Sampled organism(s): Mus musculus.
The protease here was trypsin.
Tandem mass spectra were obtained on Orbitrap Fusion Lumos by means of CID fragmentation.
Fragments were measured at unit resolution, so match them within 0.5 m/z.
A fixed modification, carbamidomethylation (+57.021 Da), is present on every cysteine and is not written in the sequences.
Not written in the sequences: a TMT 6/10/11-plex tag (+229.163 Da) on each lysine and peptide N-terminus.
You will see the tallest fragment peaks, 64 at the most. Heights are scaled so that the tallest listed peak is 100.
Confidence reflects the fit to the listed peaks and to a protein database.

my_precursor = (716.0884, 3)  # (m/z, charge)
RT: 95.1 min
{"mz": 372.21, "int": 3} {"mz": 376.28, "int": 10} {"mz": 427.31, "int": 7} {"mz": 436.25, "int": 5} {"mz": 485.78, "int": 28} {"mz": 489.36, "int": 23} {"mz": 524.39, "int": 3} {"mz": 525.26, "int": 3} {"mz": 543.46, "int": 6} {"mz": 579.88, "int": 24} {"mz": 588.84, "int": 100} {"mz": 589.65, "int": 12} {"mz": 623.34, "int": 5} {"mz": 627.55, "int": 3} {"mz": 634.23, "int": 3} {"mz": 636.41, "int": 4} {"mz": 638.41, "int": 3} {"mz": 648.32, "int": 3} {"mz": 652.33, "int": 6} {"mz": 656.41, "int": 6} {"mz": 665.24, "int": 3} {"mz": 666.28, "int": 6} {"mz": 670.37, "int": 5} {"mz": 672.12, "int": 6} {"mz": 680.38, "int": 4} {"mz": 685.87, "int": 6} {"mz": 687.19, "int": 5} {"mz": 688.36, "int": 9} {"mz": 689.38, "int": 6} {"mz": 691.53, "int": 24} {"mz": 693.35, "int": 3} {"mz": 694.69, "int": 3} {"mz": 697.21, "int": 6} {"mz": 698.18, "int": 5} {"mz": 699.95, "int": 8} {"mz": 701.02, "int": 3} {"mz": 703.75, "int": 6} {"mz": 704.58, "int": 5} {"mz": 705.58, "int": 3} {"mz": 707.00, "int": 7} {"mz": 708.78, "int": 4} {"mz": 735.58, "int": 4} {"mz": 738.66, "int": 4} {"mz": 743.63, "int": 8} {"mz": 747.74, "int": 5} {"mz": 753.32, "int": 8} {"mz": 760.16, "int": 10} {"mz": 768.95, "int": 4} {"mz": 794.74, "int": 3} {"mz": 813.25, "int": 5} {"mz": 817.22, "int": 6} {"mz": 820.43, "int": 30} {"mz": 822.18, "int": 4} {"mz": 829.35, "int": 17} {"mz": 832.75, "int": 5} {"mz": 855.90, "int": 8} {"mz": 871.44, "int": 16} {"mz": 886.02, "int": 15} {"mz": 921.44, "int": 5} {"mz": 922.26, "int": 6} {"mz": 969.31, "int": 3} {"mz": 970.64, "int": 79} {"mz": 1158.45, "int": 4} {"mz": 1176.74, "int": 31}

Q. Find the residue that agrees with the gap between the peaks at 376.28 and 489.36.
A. A residue mass of 113.08, that of leucine or isoleucine (L/I), matches the observed gap of 113.08.

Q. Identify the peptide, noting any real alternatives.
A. EALLSQVPGPTATYIK [99%]

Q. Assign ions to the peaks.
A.
- y1, 376.28
- y2, 489.36
- y3, 652.33
- y4, 753.32
- y9, 1176.74
- y9^2+, 588.84
- b3, 543.46
- b4, 656.41
- b5, 743.63
- b6, 871.44
- b7, 970.64
- b7^2+, 485.78
- b14^2+, 829.35
- y9-H2O^2+, 579.88
- b12-H2O^2+, 688.36
- b14-H2O^2+, 820.43

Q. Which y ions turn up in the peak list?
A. y1, y2, y3, y4 and y9.

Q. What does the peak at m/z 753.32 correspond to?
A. m/z 753.32 represents y4, namely the last 4 residues (TYIK), charge 1+.

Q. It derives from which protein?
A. Liprin-beta-2 (Ppfibp2, O35711), residues 71 to 86.